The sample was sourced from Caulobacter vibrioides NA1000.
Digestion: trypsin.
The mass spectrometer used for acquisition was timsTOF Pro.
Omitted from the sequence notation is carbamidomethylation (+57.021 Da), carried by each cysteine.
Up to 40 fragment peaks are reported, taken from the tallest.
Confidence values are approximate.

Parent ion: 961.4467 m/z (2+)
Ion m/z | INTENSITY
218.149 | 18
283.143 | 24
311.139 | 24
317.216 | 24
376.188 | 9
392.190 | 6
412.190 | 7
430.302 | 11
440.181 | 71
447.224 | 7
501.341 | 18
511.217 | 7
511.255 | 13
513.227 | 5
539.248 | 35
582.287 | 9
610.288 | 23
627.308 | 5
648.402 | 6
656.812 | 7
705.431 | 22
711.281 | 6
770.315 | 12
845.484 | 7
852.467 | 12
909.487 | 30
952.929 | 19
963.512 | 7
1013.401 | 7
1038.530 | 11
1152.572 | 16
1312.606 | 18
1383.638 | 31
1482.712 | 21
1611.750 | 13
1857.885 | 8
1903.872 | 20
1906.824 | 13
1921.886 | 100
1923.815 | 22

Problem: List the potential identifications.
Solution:
#1 YFEVACNEGM(ox)GFALVAK - 99%

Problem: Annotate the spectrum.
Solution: 218.149 y2; 317.216 y3; 430.302 y4; 501.341 y5; 648.402 y6; 705.431 y7; 852.467 y8; 909.487 y9; 1038.530 y10; 1152.572 y11; 1312.606 y12; 656.812 y12++; 1383.638 y13; 1482.712 y14; 1611.750 y15; 311.139 b2; 440.181 b3; 539.248 b4; 610.288 b5; 770.315 b6; 1013.401 b8; 845.484 y9-CH4SO; 511.255 y10-NH3++; 283.143 a2; 412.190 a3; 952.929 prec-NH3++; 1921.886 prec; 376.188 internal FEV; 447.224 internal FEVA